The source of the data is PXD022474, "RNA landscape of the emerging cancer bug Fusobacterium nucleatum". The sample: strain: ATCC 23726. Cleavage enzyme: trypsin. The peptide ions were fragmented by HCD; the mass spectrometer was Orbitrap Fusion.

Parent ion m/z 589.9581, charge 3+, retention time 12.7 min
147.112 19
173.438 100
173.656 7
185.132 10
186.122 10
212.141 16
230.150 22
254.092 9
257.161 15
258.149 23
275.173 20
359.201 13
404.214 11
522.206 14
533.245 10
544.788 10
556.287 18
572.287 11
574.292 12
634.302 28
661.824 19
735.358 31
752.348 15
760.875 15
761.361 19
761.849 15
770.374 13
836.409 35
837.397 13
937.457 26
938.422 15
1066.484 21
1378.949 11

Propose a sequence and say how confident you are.
TKESKQETTTTEEQK - 99%

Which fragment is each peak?
y7+ 836.409; y6+ 735.358; y5+ 634.302; y8+ 937.457; y2-NH3+ 258.149; b2+ 230.150; y9+ 1066.484; y2+ 275.173; y11++ 661.824; y1+ 147.112; y13-NH3++ 761.361; b2-H2O+ 212.141; y2-H2O+ 257.161; y3+ 404.214